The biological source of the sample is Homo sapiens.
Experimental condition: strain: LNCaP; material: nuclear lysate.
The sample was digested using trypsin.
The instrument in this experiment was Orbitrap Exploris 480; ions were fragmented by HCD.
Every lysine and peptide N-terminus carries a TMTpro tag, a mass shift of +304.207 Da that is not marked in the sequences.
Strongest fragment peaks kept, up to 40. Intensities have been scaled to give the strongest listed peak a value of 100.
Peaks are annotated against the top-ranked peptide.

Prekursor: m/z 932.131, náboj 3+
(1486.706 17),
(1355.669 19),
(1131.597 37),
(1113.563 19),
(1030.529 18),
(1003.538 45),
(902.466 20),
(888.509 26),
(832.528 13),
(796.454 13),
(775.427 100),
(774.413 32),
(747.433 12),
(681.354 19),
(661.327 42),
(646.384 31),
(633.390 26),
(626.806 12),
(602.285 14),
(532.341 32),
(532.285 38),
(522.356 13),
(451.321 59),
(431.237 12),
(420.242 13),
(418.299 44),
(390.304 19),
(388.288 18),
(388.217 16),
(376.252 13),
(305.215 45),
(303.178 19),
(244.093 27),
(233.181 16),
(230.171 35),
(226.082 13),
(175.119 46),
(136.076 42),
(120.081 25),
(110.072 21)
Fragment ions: b4 = 775.43 | y1 = 175.12 | b6 = 1003.54 | whole tag = 305.22 | b1 = 418.30 | y5 = 661.33 | y4 = 532.29 | b7 = 1131.60 | y6 = 774.41 | b2 = 532.34 | b3 = 646.38 | int(NE) = 244.09 | b5 = 888.51 | y7 = 902.47 | a1 = 390.30 | y2 = 303.18 | y8 = 1030.53 | y12-64 = 1486.71 | int(NE-18) = 226.08 | y3 = 431.24 | a4 = 747.43
Putative peptide: INNEIDQLM[Oxidation]NQMQQIETQQR - 55% or INNEIDQLMNQM[Oxidation]QQIETQQR - 45%
Too few site-determining ions to place the modification firmly.
Protein: Structural maintenance of chromosomes protein 3 (SMC3, Q9UQE7)
Position in protein: 707-726